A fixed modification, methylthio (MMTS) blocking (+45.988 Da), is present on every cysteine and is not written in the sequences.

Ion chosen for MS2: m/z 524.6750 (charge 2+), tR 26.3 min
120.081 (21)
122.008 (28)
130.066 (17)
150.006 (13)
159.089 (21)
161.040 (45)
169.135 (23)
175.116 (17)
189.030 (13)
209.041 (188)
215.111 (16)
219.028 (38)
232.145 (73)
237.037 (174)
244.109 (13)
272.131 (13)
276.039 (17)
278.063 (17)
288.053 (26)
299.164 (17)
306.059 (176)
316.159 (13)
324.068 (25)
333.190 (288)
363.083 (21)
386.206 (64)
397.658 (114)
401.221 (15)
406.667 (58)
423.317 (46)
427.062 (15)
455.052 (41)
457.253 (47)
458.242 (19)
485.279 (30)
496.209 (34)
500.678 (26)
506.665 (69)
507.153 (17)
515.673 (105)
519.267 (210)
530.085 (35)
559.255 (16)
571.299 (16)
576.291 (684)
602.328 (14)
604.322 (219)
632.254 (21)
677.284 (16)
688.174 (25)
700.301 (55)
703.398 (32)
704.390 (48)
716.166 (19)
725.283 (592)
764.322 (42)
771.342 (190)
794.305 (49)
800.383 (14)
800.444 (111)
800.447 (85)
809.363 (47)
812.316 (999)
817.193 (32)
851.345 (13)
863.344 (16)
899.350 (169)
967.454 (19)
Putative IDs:
1. CSSCGWTGR (confidence 99%)
Mods: only the fixed ones | Elemental formula: C39H61N13O13S4 | Bond coverage: 8 of 8 | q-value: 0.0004 | Protein match: EF hand (Tb08.30K1.780, Q57TS8) | Taxon: Trypanosoma brucei | Order not shown by the fragments: none
Peak identities:
* 122.008 = a1
* 175.116 = y1
* 209.041 = a2
* 215.111 = y2-NH3
* 219.028 = b2-H2O
* 232.145 = y2
* 237.037 = b2
* 244.109 = int GW
* 306.059 = b3-H2O
* 316.159 = y3-NH3
* 324.068 = b3
* 333.190 = y3
* 397.658 = y7-H2O 2+
* 406.667 = y7 2+
* 455.052 = b4-H2O
* 515.673 = precursor-H2O 2+
* 519.267 = y4
* 530.085 = b5
* 559.255 = y5-NH3
* 576.291 = y5
* 688.174 = a6
* 716.166 = b6
* 725.283 = y6
* 794.305 = y7-H2O
* 812.316 = y7
* 899.350 = y8

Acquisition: This sample is of Trypanosoma brucei origin. Enzymatic digestion was performed using trypsin. Instrument = TripleTOF 5600.